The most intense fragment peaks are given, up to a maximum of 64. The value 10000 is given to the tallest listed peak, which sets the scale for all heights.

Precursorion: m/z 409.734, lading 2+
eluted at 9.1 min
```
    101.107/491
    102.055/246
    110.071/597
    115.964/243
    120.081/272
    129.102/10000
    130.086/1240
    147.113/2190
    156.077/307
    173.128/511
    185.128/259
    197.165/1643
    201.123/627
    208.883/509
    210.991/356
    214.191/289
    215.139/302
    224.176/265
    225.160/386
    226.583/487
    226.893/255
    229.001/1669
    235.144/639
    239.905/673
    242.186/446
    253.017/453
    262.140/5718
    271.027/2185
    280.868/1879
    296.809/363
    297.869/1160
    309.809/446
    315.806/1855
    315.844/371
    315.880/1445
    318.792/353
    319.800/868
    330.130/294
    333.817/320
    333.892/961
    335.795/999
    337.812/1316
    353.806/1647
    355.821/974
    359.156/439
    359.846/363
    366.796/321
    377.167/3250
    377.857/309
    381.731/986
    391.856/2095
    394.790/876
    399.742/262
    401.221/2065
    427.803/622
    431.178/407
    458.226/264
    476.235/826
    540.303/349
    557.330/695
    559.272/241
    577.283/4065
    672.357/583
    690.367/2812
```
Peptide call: KITVDDK - 99%
Molecular formula: C35H63N9O13
Calculated mass: 817.4545 Da
Intensity explained: 53%
Bond coverage: 6 of 6
Protein: Alpha-S2-casein (CSN1S2, P02663)
Residues: 85-91
Taxon: Bos taurus
Order taken from the database: none
What each peak is:
147.113 → y_1+
262.140 → y_2+
377.167 → y_3+
476.235 → y_4+
577.283 → y_5+
690.367 → y_6+
242.186 → b_2+
557.330 → b_5+
672.357 → b_6+
129.102 → y_1-H2O+
130.086 → y_1-NH3+
359.156 → y_3-H2O+
458.226 → y_4-H2O+
559.272 → y_5-H2O+
224.176 → b_2-H2O+
225.160 → b_2-NH3+
540.303 → b_5-NH3+
101.107 → a_1+
214.191 → a_2+
401.221 → prec-NH3++
330.130 → int. VDD
431.178 → int. TVDD

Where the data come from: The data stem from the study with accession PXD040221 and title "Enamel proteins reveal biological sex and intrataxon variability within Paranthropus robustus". Experimental condition: run type: blank; method: EASY-nLC 1200, 77 min gradient, Orbitrap Exploris 480, DDA positive mode. Protease for the digest: trypsin. Fragmentation: HCD.